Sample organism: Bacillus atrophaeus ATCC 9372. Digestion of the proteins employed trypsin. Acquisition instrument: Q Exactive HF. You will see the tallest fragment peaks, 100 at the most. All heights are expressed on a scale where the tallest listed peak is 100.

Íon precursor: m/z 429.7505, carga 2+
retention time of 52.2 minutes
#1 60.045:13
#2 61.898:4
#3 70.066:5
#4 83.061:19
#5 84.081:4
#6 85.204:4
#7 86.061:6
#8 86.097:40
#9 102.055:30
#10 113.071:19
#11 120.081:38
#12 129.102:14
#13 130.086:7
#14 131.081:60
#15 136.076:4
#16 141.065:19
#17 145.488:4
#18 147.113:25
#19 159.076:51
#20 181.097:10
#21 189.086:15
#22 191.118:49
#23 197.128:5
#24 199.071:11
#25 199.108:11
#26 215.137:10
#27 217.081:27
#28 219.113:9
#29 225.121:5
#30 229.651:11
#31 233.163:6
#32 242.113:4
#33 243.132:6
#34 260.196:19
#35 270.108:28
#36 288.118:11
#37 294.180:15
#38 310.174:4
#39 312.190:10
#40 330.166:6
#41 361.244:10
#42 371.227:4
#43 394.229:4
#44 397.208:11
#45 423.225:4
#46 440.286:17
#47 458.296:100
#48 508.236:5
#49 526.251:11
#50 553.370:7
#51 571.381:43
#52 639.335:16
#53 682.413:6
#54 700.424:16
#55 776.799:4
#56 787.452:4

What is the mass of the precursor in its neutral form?
857.486 Da, calculated as (m/z − 1.00728) × 2.

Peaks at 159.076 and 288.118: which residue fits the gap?
Observed difference: 129.042. Matching residue: glutamate (E). Residue mass: 129.043.

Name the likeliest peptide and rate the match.
  ASELPTIK 99%

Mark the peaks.
60.045 is immonium S; 70.066 is immonium P; 84.081 is immonium K-NH3; 86.097 is immonium L/I; 102.055 is immonium E; 129.102 is y1-H2O; 130.086 is y1-NH3; 131.081 is a2; 141.065 is b2-H2O; 147.113 is y1; 159.076 is b2; 181.097 is internal-PT-H2O; 189.086 is internal-SE-CO; 197.128 is internal-TI-H2O; 199.071 is internal-SE-H2O; 199.108 is internal-PT; 215.137 is internal-TI; 217.081 is internal-SE; 225.121 is internal-EL-H2O; 229.651 is y4++; 243.132 is internal-EL; 260.196 is y2; 270.108 is b3-H2O; 288.118 is b3; 294.180 is internal-LPT-H2O; 312.190 is internal-LPT; 330.166 is internal-SEL; 361.244 is y3; 394.229 is y7++; 440.286 is y4-H2O; 458.296 is y4; 553.370 is y5-H2O; 571.381 is y5; 682.413 is y6-H2O; 700.424 is y6; 787.452 is y7

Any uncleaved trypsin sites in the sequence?
It has none.

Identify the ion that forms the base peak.
m/z 458.296 is identified as y4, representing the last 4 residues (PTIK), charge 1+.

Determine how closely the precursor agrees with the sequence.
We calculate m/z 429.7502, so the error is +0.7 ppm.

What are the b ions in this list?
b2 and b3.